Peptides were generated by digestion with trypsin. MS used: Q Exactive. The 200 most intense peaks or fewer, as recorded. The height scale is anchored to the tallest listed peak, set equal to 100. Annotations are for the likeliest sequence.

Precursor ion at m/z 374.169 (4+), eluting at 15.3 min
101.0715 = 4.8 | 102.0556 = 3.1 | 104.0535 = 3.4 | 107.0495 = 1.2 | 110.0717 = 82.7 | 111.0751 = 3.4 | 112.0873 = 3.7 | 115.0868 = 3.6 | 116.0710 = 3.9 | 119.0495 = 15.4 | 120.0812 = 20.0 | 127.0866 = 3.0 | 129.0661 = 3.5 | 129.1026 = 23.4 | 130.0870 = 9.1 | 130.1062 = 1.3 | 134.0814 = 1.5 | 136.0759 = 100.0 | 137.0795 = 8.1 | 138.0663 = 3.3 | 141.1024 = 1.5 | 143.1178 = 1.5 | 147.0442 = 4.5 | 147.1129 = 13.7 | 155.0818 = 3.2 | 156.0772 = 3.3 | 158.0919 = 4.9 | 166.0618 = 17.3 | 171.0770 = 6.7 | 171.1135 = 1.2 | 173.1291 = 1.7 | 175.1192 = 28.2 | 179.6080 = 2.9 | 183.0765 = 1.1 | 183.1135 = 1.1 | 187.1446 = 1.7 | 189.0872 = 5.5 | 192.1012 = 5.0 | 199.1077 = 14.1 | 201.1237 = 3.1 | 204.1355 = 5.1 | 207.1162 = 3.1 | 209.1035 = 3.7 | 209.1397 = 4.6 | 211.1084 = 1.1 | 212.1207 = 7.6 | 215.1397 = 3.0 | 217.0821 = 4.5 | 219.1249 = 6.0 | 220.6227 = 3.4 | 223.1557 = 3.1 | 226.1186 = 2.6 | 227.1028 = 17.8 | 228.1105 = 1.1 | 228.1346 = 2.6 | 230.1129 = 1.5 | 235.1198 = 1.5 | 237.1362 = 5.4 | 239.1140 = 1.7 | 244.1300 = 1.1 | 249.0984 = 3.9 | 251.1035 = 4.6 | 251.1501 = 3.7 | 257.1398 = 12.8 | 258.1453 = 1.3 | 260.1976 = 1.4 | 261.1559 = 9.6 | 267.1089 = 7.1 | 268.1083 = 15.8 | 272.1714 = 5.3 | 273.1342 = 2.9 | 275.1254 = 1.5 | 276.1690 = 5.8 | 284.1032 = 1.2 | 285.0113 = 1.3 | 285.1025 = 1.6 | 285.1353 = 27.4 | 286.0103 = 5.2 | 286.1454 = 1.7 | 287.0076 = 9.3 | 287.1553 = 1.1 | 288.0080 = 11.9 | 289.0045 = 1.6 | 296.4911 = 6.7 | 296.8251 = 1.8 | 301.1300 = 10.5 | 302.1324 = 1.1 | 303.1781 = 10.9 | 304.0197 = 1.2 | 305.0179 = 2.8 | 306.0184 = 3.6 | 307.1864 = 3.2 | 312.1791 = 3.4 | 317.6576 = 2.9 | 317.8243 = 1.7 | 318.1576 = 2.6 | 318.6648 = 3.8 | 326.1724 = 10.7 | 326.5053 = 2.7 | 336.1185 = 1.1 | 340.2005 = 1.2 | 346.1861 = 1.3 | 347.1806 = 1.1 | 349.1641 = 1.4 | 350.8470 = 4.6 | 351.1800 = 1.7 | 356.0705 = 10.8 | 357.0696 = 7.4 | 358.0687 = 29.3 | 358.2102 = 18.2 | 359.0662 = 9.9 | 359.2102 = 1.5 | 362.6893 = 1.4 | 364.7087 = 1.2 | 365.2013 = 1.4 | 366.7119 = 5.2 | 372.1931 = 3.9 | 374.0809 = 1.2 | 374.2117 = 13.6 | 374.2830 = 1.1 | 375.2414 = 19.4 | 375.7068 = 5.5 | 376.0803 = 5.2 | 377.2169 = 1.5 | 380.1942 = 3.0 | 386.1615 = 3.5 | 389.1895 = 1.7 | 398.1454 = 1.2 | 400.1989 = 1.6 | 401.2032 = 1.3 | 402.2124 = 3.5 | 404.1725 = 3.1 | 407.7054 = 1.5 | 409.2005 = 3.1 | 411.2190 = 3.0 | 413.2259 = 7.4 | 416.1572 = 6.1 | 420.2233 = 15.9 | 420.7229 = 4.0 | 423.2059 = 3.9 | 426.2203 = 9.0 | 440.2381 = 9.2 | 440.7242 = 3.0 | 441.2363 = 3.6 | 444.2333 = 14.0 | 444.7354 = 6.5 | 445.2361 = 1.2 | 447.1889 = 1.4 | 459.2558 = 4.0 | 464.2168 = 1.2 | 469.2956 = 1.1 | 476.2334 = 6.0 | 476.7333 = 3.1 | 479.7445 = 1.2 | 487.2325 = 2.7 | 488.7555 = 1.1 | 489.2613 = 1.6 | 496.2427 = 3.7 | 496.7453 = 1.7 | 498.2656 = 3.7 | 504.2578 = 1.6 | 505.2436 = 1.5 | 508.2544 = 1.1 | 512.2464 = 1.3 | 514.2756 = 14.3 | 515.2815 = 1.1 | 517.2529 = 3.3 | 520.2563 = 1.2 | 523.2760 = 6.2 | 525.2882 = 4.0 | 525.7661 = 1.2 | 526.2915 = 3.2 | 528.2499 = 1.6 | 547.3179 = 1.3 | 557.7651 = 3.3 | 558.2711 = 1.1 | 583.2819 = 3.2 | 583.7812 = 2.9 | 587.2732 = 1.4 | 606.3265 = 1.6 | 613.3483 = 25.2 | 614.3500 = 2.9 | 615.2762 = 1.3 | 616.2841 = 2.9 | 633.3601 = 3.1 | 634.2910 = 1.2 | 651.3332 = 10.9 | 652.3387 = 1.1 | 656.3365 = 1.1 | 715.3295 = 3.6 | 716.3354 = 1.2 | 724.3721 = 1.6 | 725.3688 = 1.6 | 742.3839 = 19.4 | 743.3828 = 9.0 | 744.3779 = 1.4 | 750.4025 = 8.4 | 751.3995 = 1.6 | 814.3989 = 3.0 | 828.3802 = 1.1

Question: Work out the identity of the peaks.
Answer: 175.12 y1; 303.18 y2; 440.24 y3; 220.62 y3(2+); 587.27 y4; 715.33 y5; 239.11 y5(3+); 814.40 y6; 407.71 y6(2+); 476.23 y7(2+); 317.82 y7(3+); 557.77 y8(2+); 615.28 y9(2+); 158.09 y1-NH3; 423.21 y3-NH3; 523.28 y4-CH4SO; 651.33 y5-CH4SO; 750.40 y6-CH4SO; 375.71 y6-CH4SO(2+); 444.23 y7-CH4SO(2+); 525.77 y8-CH4SO(2+); 583.28 y9-CH4SO(2+); 400.20 int YHV; 416.16 int DYH; 101.07 Q immonium; 104.05 M immonium; 110.07 H immonium; 112.09 R-NH3 immonium; 136.08 Y immonium; 111.08 H immonium M+1; 137.08 Y immonium M+1; 444.74 y7-CH4SO(2+) M+1; 445.24 y7-CH4SO(2+) M+2; 476.73 y7(2+) M+1; 558.27 y8(2+) M+1; 583.78 y9-CH4SO(2+) M+1; 652.34 y5-CH4SO M+1; 716.34 y5 M+1; 751.40 y6-CH4SO M+1

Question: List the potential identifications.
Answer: YTDYHVQM(ox)HQR
Confidence: 90%

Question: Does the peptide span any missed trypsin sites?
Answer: Zero missed sites.

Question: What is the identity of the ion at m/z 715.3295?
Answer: You are looking at y5 at m/z 715.3295, which corresponds to the last 5 residues (QMHQR), charge 1+.

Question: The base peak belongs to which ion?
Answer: m/z 136.0759 corresponds to Y immonium, i.e. the immonium ion of tyrosine.